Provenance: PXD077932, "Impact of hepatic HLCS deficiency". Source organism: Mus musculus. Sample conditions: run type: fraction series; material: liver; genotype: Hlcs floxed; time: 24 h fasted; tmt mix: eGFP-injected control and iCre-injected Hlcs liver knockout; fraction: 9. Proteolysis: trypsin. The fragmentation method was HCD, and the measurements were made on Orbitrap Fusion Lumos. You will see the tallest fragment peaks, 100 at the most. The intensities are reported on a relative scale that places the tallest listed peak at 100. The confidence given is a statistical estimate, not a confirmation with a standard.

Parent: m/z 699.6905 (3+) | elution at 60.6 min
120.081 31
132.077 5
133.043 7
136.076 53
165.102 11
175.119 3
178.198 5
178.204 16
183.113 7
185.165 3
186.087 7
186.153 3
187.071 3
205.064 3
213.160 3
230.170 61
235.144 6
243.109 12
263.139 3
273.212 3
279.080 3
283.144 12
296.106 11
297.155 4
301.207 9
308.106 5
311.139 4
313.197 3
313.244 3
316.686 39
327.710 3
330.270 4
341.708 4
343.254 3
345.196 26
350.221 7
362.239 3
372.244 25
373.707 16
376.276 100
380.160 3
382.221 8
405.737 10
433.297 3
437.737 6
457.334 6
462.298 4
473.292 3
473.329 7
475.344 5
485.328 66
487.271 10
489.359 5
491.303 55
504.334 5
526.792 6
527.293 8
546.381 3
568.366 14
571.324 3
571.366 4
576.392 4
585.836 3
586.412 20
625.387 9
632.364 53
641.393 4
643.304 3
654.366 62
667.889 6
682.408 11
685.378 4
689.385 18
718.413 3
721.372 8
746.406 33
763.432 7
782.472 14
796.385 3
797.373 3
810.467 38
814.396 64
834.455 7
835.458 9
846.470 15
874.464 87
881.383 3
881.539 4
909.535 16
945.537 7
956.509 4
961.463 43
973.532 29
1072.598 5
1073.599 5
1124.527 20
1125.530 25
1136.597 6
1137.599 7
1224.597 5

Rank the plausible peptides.
[+229.1629]-AALM[+15.9949]GGQVYFC[+57.0215]YDK[+229.1629], 0.99

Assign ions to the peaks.
376.276 (y1); 874.464 (b7); 485.328 (b3); 814.396 (y4); 654.366 (y3); 230.170 (intact tag); 491.303 (y2); 632.364 (b4); 136.076 (immonium Y); 961.463 (y5); 810.467 (b7-CH4SO); 746.406 (b6); 120.081 (immonium F); 973.532 (b8); 1125.530 (y6 isotope); 372.244 (b2); 1124.527 (y6); 689.385 (b5); 909.535 (b8-CH4SO); 846.470 (a7); 568.366 (b4-CH4SO); 243.109 (int(GGQ)); 283.144 (int(YF-CO)); 682.408 (b6-CH4SO); 625.387 (b5-CH4SO); 301.207 (b1); 945.537 (a8); 1137.599 (b9 isotope); 133.043 (immonium C(cam)); 186.087 (int(GQ)); 235.144 (int(VY-CO)); 457.334 (a3); 1136.597 (b9); 308.106 (int(FC[+57.0215])); 1073.599 (b9-CH4SO isotope); 1072.598 (b9-CH4SO); 311.139 (int(YF)); 956.509 (b8-NH3); 263.139 (int(VY)); 797.373 (y4-NH3); 205.064 (int(M[+15.9949]G)); 473.292 (y2-H2O); 718.413 (a6); 273.212 (a1); 796.385 (y4-H2O)

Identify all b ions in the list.
b1, b2, b3, b4, b5, b6, b7, b8 and b9.

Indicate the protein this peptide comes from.
3 beta-hydroxysteroid dehydrogenase type 7 (Hsd3b7, Q9EQC1), residues 249 to 262.